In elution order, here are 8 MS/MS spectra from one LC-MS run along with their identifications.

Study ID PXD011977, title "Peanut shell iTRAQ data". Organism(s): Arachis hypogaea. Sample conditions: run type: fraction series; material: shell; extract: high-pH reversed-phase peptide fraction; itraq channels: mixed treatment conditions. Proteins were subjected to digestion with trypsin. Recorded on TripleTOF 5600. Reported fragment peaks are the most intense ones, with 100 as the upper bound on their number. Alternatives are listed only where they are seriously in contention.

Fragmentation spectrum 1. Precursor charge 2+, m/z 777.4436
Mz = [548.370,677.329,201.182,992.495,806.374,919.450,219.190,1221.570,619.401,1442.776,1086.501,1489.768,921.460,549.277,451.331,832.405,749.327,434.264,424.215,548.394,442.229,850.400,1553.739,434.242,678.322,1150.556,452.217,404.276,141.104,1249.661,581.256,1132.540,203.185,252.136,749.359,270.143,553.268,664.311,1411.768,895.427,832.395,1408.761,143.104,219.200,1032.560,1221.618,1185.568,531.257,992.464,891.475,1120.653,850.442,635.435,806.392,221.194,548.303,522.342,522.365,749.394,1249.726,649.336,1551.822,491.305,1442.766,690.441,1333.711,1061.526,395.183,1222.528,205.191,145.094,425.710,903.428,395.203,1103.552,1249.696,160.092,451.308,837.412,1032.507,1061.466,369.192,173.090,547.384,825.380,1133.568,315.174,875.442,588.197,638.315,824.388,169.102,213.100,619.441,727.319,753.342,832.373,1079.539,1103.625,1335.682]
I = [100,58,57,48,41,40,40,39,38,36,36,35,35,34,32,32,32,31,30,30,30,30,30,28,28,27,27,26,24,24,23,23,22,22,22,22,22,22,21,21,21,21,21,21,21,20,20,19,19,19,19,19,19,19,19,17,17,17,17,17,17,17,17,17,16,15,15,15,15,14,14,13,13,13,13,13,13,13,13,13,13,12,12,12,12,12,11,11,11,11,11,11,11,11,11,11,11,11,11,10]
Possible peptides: {"[iTRAQ8plex]-EGGEEIIAK[iTRAQ8plex]": "90%"}
Assignments: 522.365: y2 | 548.303: b3 | 635.435: y3 | 677.329: b4 | 806.392: b5 | 891.475: a6 | 919.450: b6 | 1032.560: b7 | 1103.625: y8-NH3 | 1120.653: y8

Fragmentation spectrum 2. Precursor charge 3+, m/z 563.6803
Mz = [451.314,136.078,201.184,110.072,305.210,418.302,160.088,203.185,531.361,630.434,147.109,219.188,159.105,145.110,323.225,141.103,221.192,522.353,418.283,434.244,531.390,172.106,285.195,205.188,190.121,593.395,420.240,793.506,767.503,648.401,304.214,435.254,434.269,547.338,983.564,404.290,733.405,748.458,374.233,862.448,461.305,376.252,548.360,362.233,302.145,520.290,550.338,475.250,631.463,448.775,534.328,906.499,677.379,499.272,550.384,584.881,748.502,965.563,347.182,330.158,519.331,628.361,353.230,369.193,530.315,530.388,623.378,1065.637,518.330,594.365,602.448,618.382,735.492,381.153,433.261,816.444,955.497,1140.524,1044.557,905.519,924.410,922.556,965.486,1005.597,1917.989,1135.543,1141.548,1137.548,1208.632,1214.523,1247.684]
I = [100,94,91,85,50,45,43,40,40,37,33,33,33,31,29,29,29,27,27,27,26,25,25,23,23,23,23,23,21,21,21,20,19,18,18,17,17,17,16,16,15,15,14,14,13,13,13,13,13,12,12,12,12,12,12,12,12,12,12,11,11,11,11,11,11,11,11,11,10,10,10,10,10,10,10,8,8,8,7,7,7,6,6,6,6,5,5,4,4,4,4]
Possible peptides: {"[iTRAQ8plex]-LIVHESIAAK[iTRAQ8plex]": "99%"}
Assignments: 110.072: imm. H | 305.210: tag ion | 418.302: b1 | 448.775: b5(2+) | 451.314: y1 | 522.353: y2 | 530.315: y7(2+) | 531.390: b2 | 593.395: y3 | 602.448: a3 | 767.503: b4 | 793.506: y5 | 905.519: y6-NH3 | 922.556: y6 | 965.563: b6-H2O | 983.564: b6

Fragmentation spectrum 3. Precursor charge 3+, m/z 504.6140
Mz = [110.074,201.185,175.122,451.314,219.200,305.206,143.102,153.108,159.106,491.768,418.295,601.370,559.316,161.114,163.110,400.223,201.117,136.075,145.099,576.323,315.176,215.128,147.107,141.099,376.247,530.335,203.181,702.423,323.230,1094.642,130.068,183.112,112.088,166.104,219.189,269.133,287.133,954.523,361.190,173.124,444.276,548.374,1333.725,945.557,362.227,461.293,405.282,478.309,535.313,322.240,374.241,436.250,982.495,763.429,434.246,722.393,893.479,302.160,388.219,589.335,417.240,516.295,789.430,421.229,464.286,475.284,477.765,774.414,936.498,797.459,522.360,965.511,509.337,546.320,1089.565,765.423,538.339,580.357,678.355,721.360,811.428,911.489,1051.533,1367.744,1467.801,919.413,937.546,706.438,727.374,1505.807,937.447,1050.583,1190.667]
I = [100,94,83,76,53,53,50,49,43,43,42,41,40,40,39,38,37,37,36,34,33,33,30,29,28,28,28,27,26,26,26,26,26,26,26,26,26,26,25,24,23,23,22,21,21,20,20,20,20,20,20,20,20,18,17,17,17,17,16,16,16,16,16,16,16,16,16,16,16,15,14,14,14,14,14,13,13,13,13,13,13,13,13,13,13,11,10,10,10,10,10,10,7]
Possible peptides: {"[iTRAQ8plex]-RDFSTAILER": "99%"}
Assignments: 112.088: imm. R-NH3 | 175.122: y1 | 287.133: y2-NH3 | 400.223: y3-NH3 | 417.240: y3 | 491.768: b6(2+) | 530.335: y4 | 559.316: b2-NH3 | 601.370: y5 | 702.423: y6 | 893.479: b5-H2O | 911.489: b5 | 936.498: y8 | 965.511: b6-NH3 | 1051.533: y9 | 1190.667: b8-H2O

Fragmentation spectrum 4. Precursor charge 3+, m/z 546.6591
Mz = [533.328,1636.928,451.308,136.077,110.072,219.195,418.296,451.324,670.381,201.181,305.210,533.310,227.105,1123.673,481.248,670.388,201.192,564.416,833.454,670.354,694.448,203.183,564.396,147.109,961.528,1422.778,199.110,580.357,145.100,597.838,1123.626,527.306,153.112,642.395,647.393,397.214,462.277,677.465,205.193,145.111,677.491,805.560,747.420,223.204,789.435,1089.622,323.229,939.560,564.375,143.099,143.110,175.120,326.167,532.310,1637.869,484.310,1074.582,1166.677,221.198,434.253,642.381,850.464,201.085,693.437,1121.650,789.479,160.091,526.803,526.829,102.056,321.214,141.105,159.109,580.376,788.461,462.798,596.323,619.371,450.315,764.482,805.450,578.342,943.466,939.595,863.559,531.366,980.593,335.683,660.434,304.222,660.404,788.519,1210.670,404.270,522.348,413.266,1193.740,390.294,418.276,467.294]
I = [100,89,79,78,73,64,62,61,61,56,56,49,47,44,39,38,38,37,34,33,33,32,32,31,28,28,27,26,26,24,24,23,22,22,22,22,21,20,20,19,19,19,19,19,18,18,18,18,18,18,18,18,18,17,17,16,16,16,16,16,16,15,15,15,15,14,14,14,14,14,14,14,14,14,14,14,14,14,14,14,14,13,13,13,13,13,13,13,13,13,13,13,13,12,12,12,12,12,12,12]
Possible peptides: {"[iTRAQ8plex]-LDHYQILK[iTRAQ8plex]": "99%"}
Assignments: 110.072: imm. H | 136.077: imm. Y | 390.294: a1 | 418.296: b1 | 451.324: y1 | 481.248: b5(2+) | 533.328: b2 | 564.396: y2 | 642.381: a3 | 670.381: b3 | 677.491: y3 | 788.519: y4-NH3 | 805.450: a4 | 805.560: y4 | 833.454: b4 | 1074.582: b6

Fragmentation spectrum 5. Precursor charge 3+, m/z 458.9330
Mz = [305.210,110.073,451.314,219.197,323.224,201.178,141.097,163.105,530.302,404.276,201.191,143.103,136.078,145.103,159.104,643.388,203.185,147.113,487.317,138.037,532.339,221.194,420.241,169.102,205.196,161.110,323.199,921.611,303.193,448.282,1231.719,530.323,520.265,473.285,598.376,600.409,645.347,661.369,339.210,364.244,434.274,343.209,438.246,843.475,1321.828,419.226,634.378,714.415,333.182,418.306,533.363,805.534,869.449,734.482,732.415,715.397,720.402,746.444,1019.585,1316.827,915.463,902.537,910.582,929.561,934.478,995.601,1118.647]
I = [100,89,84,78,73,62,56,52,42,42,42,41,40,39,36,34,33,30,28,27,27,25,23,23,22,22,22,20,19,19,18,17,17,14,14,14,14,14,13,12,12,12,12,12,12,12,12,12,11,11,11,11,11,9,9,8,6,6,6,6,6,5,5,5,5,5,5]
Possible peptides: {"[iTRAQ8plex]-VQEAIGLGQR": "90%"}
Assignments: 305.210: tag ion | 404.276: b1 | 473.285: y4 | 530.302: y5 | 532.339: b2 | 643.388: y6 | 714.415: y7 | 715.397: b4-NH3 | 732.415: b4 | 843.475: y8 | 902.537: b6

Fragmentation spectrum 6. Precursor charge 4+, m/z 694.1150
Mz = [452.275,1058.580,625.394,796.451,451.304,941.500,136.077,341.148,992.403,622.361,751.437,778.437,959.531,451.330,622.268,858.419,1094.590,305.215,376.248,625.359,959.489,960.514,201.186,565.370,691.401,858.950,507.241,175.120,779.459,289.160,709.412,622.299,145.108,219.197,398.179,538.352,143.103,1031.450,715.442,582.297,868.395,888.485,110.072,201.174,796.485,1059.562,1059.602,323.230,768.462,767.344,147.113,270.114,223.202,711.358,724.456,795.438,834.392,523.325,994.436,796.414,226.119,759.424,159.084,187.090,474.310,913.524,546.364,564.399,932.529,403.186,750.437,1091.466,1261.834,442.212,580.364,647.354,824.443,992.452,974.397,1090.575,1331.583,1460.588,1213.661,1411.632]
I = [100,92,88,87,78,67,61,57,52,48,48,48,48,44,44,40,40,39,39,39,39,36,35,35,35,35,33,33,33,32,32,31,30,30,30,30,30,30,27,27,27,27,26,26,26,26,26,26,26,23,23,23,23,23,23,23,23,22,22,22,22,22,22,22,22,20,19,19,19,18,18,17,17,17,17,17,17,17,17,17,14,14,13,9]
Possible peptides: {"[iTRAQ8plex]-FLGSSYVPPSPQDPDTGVSSK[iTRAQ8plex]": "99%"}
Assignments: 136.077: imm. Y | 305.215: tag ion | 341.148: internal PQD | 452.275: b1 | 538.352: y2 | 565.370: b2 | 625.394: y3 | 691.401: b4-H2O | 709.412: b4 | 724.456: y4 | 768.462: a5 | 778.437: b5-H2O | 796.451: b5 | 941.500: b6-H2O | 959.531: b6 | 1058.580: b7 | 1094.590: y8

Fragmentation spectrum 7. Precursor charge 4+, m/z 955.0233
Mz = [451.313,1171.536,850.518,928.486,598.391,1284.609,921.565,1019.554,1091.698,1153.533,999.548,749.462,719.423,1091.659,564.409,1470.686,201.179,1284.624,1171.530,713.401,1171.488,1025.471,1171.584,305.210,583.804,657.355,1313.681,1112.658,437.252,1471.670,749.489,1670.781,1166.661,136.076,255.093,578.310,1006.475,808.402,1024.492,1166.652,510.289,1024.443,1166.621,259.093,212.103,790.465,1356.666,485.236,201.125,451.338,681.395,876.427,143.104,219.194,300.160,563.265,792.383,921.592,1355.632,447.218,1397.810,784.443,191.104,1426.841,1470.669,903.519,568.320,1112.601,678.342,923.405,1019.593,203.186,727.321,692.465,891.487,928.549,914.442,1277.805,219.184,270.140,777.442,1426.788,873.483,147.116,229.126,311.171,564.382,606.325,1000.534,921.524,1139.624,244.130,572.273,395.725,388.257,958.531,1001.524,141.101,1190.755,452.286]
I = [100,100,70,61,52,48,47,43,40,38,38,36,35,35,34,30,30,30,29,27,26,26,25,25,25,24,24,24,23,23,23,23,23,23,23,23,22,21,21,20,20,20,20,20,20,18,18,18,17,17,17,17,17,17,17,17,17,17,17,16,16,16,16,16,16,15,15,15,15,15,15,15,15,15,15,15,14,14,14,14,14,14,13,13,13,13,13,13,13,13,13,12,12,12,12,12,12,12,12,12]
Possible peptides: {"[iTRAQ8plex]-TAELATQFFINPATSQPNVSGLILAGSADFK[iTRAQ8plex]": "90%"}
Assignments: 270.140: internal PAT | 305.210: tag ion | 311.171: internal PNV | 451.313: y1 | 598.391: y2 | 606.325: b3 | 713.401: y3 | 719.423: b4 | 784.443: y4 | 790.465: b5 | 873.483: b6-H2O | 891.487: b6 | 928.486: y6 | 999.548: y7 | 1019.554: b7 | 1112.601: y8 | 1166.621: b8 | 1313.681: b9 | 1426.788: b10
Likely co-fragmented peptide: [iTRAQ8plex]-SGETEDTFIADLSVGLATGQIK[iTRAQ8plex], charge 3, m/z 954.19; its peaks: 850.518: y5 | 1091.659: y8 | 1171.530: b8 | 1284.609: b9 | 1470.669: b11 | 1670.781: b13

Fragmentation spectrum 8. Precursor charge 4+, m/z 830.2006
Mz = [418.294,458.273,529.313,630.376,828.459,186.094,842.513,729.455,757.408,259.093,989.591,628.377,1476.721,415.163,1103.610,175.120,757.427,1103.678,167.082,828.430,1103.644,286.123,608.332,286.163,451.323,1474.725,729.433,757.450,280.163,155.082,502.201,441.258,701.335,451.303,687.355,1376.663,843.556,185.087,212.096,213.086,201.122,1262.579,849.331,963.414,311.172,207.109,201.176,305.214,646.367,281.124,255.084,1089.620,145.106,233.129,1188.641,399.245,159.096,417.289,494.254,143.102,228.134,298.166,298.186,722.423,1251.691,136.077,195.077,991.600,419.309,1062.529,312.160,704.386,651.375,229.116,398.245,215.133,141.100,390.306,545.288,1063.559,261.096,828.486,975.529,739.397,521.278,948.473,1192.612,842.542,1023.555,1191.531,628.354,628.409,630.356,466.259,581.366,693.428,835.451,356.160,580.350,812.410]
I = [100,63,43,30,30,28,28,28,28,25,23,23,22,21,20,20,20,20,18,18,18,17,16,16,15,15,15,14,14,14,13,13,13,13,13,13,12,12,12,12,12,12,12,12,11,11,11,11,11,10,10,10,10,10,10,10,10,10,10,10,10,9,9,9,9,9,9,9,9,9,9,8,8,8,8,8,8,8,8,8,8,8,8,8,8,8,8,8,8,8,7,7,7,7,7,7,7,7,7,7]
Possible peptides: {"[iTRAQ8plex]-IPDVLFNPSLVQTIPGMESFAEVAPSVR": "99%"}
Assignments: 175.120: y1 | 286.123: internal PGM | 305.214: tag ion | 390.306: a1 | 415.163: internal PGME | 418.294: b1 | 458.273: y4 | 502.201: internal PGMES | 529.313: y5 | 628.377: y6 | 630.376: b3 | 729.455: b4 | 739.397: y7-H2O | 757.427: y7 | 828.459: y8 | 842.542: b5 | 975.529: y9 | 989.591: b6 | 1103.644: b7 | 1476.721: y14